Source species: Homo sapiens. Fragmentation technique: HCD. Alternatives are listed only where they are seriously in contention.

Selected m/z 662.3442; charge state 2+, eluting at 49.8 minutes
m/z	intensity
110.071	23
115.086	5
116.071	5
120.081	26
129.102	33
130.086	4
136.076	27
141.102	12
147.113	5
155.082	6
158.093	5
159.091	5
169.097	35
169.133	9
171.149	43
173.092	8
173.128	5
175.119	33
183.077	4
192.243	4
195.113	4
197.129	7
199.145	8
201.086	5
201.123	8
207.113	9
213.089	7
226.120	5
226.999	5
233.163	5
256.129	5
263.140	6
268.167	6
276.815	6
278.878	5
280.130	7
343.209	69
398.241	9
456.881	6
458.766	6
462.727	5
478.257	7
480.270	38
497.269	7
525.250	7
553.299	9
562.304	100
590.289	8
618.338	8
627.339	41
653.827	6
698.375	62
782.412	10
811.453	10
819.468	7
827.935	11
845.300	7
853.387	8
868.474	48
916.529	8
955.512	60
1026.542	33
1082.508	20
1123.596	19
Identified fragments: 110.071 (imm(H)); 120.081 (imm(F)); 141.102 (internal-AP-CO); 158.093 (y1-NH3); 169.097 (internal-AP); 173.092 (a2); 175.119 (y1); 183.077 (b2-H2O); 201.086 (b2); 256.129 (internal-PAS); 280.130 (b3-H2O); 343.209 (y3); 478.257 (y9^2); 480.270 (y4); 497.269 (internal-PASGLA); 553.299 (y11-H2O^2); 562.304 (y11^2); 627.339 (y5); 653.827 (parent-NH3^2); 698.375 (y6); 811.453 (y7); 868.474 (y8); 955.512 (y9); 1026.542 (y10); 1123.596 (y11)
Best candidate: EAPASGLAFHPAR, 99%
Bonds covered: 10 of 12
Protein match: WD repeat-containing protein 55 (WDR55, Q9H6Y2)
Position in protein: 38-50
Species: Homo sapiens
Measured neutral mass: 1322.674 Da
Order not fixed by the main ion series: E1-A2, P11-A12